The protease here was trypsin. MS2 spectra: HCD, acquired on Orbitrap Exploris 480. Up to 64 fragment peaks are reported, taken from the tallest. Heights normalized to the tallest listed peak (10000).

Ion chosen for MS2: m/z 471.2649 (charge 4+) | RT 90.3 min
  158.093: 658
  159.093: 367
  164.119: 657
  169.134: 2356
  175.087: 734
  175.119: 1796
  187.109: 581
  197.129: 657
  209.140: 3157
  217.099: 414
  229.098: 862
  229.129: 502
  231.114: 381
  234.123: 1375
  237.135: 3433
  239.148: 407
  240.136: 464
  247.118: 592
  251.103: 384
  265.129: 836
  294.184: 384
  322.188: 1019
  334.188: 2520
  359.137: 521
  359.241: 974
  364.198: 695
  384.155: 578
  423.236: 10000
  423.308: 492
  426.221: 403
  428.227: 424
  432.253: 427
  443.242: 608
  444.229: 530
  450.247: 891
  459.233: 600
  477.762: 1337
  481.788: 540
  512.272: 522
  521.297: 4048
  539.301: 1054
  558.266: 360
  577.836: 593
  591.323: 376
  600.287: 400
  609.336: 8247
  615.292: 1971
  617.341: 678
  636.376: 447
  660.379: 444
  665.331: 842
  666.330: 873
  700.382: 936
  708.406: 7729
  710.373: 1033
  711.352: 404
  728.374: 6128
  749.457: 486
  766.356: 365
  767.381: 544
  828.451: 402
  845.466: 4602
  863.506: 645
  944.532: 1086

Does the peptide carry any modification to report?
No, nothing to report.

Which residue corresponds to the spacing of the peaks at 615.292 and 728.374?
With a residue mass of 113.084, leucine or isoleucine (L/I) matches the gap of 113.082.

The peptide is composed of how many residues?
It contains 16 residues.

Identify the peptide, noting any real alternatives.
1) KQWDGLIPVHVSYLAR [secure]

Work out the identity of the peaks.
{"175.119": "y1", "359.241": "y3", "609.336": "y5", "708.406": "y6", "845.466": "y7", "423.236": "y7++", "944.532": "y8", "521.297": "y9++", "577.836": "y10++", "443.242": "b3", "558.266": "b4", "615.292": "b5", "728.374": "b6", "158.093": "y1-NH3", "229.129": "y2-NH3", "591.323": "y5-H2O", "239.148": "b2-H2O", "240.136": "b2-NH3", "711.352": "b6-NH3", "700.382": "a6", "169.134": "int(PV-CO)", "187.109": "int(VS)", "197.129": "int(PV)", "209.140": "int(VH-CO)", "237.135": "int(VH)", "251.103": "int(SY)", "334.188": "int(PVH)", "359.137": "int(WDG)", "159.093": "imm(W)"}

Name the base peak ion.
The signal at m/z 423.236 corresponds to y7++, namely the last 7 residues (HVSYLAR), charge 2+.

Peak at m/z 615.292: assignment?
The peak at m/z 615.292 is the ion b5, which here means the first 5 residues (KQWDG), charge 1+.

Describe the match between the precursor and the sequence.
The calculated m/z is 471.2638, so the error is +2.3 ppm.